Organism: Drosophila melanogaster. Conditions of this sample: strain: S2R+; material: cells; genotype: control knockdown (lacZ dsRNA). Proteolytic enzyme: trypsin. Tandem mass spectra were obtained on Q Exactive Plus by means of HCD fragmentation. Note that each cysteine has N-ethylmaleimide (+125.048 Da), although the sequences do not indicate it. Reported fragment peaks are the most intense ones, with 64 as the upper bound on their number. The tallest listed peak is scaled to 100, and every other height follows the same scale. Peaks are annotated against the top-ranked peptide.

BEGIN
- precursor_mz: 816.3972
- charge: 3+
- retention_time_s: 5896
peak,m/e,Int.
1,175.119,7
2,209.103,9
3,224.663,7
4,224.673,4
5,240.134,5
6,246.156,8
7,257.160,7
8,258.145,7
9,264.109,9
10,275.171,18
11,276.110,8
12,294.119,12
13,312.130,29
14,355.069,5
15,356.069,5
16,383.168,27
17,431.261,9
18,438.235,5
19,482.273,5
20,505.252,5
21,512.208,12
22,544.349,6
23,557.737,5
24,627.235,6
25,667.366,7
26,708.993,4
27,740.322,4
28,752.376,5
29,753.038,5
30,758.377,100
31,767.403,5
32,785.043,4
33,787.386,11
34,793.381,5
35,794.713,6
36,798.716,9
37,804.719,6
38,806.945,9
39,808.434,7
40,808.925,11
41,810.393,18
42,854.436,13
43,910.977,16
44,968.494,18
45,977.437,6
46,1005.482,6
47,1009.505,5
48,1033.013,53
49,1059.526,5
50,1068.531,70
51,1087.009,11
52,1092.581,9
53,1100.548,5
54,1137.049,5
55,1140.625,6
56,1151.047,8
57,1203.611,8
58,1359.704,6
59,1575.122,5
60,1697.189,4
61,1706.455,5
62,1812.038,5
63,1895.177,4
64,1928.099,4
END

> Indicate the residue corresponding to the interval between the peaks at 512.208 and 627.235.
The gap amounts to 115.027; the matching residue is aspartate (D) at residue mass 115.027.

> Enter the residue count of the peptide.
21 residues.

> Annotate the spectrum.
275.171: y(2)+ +QK
438.235: y(3)+ +Y
482.273: y(7)++
1092.581: y(8)+ +E
667.366: y(10)++ +QI
767.403: y(12)++ +AE
854.436: y(14)++ +SS
910.977: y(15)++ +L
968.494: y(16)++ +D
1033.013: y(17)++ +E
1068.531: y(18)++ +A
758.377: y(19)+++ +H
787.386: y(20)+++ +S
312.130: b(3)+ +SSH
383.168: b(4)+ +A
512.208: b(5)+ +E
627.235: b(6)+ +D
740.322: b(7)+ +L
557.737: b(11)++
1005.482: b(18)++
1087.009: b(19)++ +Y
1151.047: b(20)++ +Q
257.160: y(2)-H2O+
258.145: y(2)-NH3+
1059.526: y(18)-H2O++
294.119: b(3)-H2O+
810.393: prec-H2O+++
209.103: int. HA

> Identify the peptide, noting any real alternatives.
#1 SSHAEDLSSAEQIELRQQYQK - secure, 99%